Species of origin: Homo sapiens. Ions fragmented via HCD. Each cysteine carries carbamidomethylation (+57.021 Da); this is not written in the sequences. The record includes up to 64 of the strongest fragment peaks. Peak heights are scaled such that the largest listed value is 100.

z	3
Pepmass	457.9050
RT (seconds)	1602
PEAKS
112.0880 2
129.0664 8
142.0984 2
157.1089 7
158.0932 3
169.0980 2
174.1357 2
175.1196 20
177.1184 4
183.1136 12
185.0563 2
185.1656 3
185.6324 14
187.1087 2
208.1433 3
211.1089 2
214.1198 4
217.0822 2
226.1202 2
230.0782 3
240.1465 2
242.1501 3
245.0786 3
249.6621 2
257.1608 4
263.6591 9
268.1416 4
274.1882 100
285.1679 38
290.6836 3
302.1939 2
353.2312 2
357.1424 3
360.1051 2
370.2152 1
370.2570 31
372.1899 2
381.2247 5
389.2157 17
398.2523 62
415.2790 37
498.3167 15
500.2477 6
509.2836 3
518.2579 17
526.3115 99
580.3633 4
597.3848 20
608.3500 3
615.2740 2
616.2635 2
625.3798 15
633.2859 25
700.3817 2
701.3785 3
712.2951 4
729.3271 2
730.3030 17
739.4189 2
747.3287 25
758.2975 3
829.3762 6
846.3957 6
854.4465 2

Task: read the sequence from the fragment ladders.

With m/z 457.9050 and charge 3+, the precursor has a neutral mass of 1370.693 Da.

y ladder as read from the C-terminus, with water plus a proton (19.018) as the base:
y1 175.1196: +156.1018 = R
y2 274.1882: +99.0686 = V
y3 389.2157: +115.0275 = D
y4 518.2579: +129.0422 = E
y5 633.2859: +115.0280 = D
y6 747.3287: +114.0428 = N
y7 846.3957: +99.0670 = V
Subtract the last y ion from the whole peptide (MH+): 525.30 = a gap of unknown composition

Reading the b ions from the N-terminus, with a proton (1.007) as the start:
b2 285.1679: +284.1606 = maybe Q + R; order not shown
b3 398.2523: +113.0844 = L/I
b4 526.3115: +128.0592 = Q
b5 625.3798: +99.0683 = V
b6 739.4189: +114.0391 = N
b7 854.4465: +115.0276 = D

These singly charged ions give only part of the sequence: [284.1606]LQVNDEDVR. L stands for leucine or isoleucine, which have the same mass.

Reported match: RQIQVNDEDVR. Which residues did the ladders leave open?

- RQ: calculated 284.160, observed 284.1606
Total: 1370.690 Da calculated, 1370.693 Da from the precursor.

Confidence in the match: high
What each peak is: y2 at 274.1882, b4 at 526.3115, b3 at 398.2523, b2 at 285.1679, a3 at 370.2570, y5 at 633.2859, y6 at 747.3287, y1 at 175.1196, a5 at 597.3848, y4 at 518.2579, y6-NH3 at 730.3030, y3 at 389.2157, b5 at 625.3798, a4 at 498.3167, b4 2+ at 263.6591, y1-H2O at 157.1089, y4-H2O at 500.2477, y7 at 846.3957, y7-NH3 at 829.3762, b3-NH3 at 381.2247, y2-NH3 at 257.1608, b2-NH3 at 268.1416, int VN at 214.1198, b4-NH3 at 509.2836, b5-NH3 at 608.3500, int ND at 230.0782, int DE at 245.0786, int QI at 242.1501, y1-NH3 at 158.0932, y5-H2O at 615.2740, Imm-R-NH3 at 112.0880, b6 at 739.4189, int DED at 360.1051, int DE-CO at 217.0822, b7 at 854.4465, y5-NH3 at 616.2635, y3-NH3 at 372.1899, b6 2+ at 370.2152